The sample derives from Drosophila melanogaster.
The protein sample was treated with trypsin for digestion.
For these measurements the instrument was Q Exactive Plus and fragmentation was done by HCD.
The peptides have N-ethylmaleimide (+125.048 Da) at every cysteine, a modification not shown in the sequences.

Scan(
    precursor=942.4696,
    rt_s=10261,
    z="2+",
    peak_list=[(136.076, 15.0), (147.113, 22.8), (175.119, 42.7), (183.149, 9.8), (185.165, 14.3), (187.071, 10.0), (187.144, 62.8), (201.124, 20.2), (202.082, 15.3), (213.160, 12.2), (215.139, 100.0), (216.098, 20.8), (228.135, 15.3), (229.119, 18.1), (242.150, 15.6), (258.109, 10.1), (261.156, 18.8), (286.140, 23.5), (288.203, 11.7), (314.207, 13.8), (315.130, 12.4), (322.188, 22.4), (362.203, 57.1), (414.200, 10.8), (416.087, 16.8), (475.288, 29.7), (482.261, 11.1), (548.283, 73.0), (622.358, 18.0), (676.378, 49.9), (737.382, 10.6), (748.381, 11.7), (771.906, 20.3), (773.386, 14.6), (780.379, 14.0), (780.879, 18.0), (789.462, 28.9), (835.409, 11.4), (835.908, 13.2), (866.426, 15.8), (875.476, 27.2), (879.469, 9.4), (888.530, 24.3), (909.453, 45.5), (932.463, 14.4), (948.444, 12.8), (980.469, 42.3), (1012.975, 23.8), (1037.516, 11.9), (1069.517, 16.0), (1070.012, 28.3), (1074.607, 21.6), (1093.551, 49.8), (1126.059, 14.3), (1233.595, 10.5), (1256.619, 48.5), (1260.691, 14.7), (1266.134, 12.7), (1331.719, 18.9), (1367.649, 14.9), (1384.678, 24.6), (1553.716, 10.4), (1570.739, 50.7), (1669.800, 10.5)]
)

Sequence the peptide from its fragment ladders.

The precursor appears at m/z 942.4696 with charge 2+; its neutral mass is 1882.925 Da.

y series, C-terminal end first, starting from the mass of water plus a proton (19.018):
y1 147.113: +128.095 = K
y2 261.156: +114.043 = N
y3 362.203: +101.047 = T
y4 475.288: +113.085 = L/I
y5 622.358: +147.070 = F
y6 737.382: +115.024 = D
y7 866.426: +129.044 = E
y8 980.469: +114.043 = N
y9 1093.551: +113.082 = L/I
y10 1256.619: +163.068 = Y
y11 1384.678: +128.059 = Q
y 1570.739: +186.061 = a gap that may be W, or A + D, or E + G (this step gives no order)
y 1669.800: +99.061 = V
Remainder from the last y ion to MH+: 214.13 = a gap that may be L/I + T (this step gives no order)

b fragments, read from the N-terminus, starting with one proton (1.007):
b2 215.139: +214.132 = a gap that may be L/I + T (this step gives no order)
b3 314.207: +99.068 = V

Combined: [214.132 Da]V[186.061 Da]QYLNEDFLTNK. These steps give only the mass of each gap. Each L may be isoleucine.

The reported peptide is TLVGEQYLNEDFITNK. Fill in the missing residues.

TL weighs 214.132, for the gap of 214.132.
GE weighs 186.064, for the gap of 186.061.
Whole peptide: calculated 1882.931 Da, measured 1882.925.

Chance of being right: 99%
Peak identities: 136.08 -> Imm-Y, 147.11 -> y1, 185.17 -> int. LV-CO, 187.07 -> int. GE, 187.14 -> a2, 213.16 -> int. LV, 215.14 -> b2, 216.10 -> int. TN, 228.14 -> int. LN, 258.11 -> int. EQ, 261.16 -> y2, 286.14 -> int. VGE, 314.21 -> b3, 315.13 -> int. GEQ, 362.20 -> y3, 414.20 -> int. VGEQ, 475.29 -> y4, 482.26 -> b5-H2O, 622.36 -> y5, 737.38 -> y6, 773.39 -> b7-H2O, 835.41 -> y14²⁺, 835.91 -> y14²⁺ isotope, 866.43 -> y7, 980.47 -> y8, 1093.55 -> y9, 1256.62 -> y10, 1367.65 -> y11-NH3, 1384.68 -> y11, 1553.72 -> y13-NH3, 1570.74 -> y13, 1669.80 -> y14